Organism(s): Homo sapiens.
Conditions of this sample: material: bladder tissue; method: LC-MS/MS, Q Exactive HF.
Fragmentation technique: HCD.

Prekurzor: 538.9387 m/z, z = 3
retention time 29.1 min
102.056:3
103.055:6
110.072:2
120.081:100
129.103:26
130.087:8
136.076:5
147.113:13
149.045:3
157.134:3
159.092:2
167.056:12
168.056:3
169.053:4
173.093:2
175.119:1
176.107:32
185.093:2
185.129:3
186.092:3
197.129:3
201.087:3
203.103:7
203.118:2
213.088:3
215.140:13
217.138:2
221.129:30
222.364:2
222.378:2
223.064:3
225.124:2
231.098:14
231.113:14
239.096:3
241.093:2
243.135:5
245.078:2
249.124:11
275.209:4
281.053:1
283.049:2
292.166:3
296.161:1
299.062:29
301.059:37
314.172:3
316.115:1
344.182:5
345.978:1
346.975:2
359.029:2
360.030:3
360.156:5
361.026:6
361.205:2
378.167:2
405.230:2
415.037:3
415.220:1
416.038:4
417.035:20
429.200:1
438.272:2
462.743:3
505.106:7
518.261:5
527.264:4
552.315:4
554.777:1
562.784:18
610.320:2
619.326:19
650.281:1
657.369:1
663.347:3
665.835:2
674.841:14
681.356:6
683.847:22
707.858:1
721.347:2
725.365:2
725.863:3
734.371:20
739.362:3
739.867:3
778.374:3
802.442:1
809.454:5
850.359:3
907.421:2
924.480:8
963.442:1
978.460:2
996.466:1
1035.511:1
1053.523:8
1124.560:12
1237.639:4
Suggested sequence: FTELAEDKENYKK
Confidence in the match: firm
Alternative assignments: none found
Precursor error: +0.4 ppm
Share of listed intensity explained: 66%
Bond coverage: 12 of 12
Protein: Heat shock protein HSP 90-alpha (HSP90AA1, P07900)
Residues: 424-436
Protein's organism: Homo sapiens
Interpreted peaks:
m/z 102.056: E immonium
m/z 120.081: F immonium
m/z 129.103: y1-H2O
m/z 130.087: y1-NH3
m/z 136.076: Y immonium
m/z 147.113: y1
m/z 157.134: internal-LA-CO
m/z 173.093: internal-AE-CO
m/z 185.129: internal-LA
m/z 201.087: internal-AE
m/z 203.103: internal-TE-CO
m/z 213.088: internal-TE-H2O
m/z 215.140: internal-EL-CO
m/z 221.129: a2
m/z 225.124: internal-EL-H2O
m/z 231.098: internal-TE
m/z 231.113: b2-H2O
m/z 243.135: internal-EL
m/z 245.078: internal-ED
m/z 249.124: b2
m/z 275.209: y2
m/z 292.166: internal-YK
m/z 296.161: internal-ELA-H2O
m/z 314.172: internal-ELA
m/z 316.115: internal-AED
m/z 344.182: internal-TEL
m/z 360.156: b3-H2O
m/z 378.167: b3
m/z 405.230: y6^2
m/z 415.220: internal-TELA
m/z 429.200: internal-LAED
m/z 438.272: y3
m/z 462.743: y7^2
m/z 518.261: y8-H2O^2
m/z 527.264: y8^2
m/z 552.315: y4
m/z 562.784: y9^2
m/z 610.320: y10-H2O^2
m/z 619.326: y10^2
m/z 663.347: y5-H2O
m/z 674.841: y11-H2O^2
m/z 681.356: y5
m/z 683.847: y11^2
m/z 725.365: y12-H2O^2
m/z 725.863: y12-NH3^2
m/z 734.371: y12^2
m/z 809.454: y6
m/z 924.480: y7
m/z 1035.511: y8-H2O
m/z 1053.523: y8
m/z 1124.560: y9
m/z 1237.639: y10